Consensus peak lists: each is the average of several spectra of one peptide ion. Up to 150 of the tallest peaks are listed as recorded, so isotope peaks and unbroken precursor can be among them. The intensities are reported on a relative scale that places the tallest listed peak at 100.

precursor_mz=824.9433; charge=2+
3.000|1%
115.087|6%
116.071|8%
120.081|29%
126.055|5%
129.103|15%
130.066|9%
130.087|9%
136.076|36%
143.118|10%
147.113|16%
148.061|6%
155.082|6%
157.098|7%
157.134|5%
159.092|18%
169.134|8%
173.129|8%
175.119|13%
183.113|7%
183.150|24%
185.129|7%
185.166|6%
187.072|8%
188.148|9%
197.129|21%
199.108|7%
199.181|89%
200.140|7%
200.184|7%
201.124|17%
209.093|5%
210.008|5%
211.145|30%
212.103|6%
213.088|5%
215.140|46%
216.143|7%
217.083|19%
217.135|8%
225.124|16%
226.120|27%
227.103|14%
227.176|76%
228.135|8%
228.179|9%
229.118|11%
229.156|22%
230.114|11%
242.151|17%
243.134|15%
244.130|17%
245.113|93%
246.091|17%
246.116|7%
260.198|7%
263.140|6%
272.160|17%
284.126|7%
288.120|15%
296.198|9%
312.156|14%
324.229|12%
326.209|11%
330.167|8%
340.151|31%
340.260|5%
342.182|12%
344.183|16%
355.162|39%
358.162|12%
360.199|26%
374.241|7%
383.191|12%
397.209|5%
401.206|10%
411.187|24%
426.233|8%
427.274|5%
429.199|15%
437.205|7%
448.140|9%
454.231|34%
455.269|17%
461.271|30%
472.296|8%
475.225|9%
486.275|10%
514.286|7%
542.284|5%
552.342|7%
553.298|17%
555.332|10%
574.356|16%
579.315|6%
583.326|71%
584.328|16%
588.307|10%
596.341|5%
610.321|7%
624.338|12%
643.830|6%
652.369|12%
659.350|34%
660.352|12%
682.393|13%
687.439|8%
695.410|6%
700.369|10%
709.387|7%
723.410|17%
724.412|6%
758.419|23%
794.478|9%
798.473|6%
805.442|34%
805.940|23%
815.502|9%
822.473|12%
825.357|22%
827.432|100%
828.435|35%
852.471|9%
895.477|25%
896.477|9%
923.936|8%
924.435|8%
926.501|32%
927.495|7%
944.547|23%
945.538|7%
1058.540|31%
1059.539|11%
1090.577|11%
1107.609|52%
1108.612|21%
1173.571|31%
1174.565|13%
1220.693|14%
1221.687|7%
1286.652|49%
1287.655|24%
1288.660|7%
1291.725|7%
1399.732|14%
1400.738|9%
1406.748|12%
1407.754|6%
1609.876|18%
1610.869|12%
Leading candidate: ELDALYEQLLSNLK
Est. probability: 99%
Could also be: none
Elemental formula: C74H121N17O25 | Explained intensity: 21% | Backbone bonds with an ion: 12 of 13 | Protein: Putative inorganic phosphate export protein YjbB (yjbB, P0AF43) | Protein's organism: Escherichia coli | Residues whose order the peaks leave open: E1-L2
Ion assignments: y1-H2O+ at 129.103, y1-NH3+ at 130.087, Imm-Y at 136.076, y1+ at 147.113, a2+ at 215.140, a2+ isotope at 216.143, b2-H2O+ at 225.124, b2+ at 243.134, y2+ at 260.198, a3+ at 330.167, b3-H2O+ at 340.151, b3+ at 358.162, y3+ at 374.241, a4+ at 401.206, b4-H2O+ at 411.187, b4+ at 429.199, y4+ at 461.271, a5+ at 514.286, b5+ at 542.284, y5+ at 574.356, y6+ at 687.439, y7-NH3+ at 798.473, y7+ at 815.502, y8+ at 944.547, y8+ isotope at 945.538, y9-NH3+ at 1090.577, y9+ at 1107.609, y9+ isotope at 1108.612, y10+ at 1220.693, y10+ isotope at 1221.687, y11+ at 1291.725, y12+ at 1406.748, y12+ isotope at 1407.754

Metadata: The sample was obtained from Escherichia coli. Method used for fragmentation: HCD.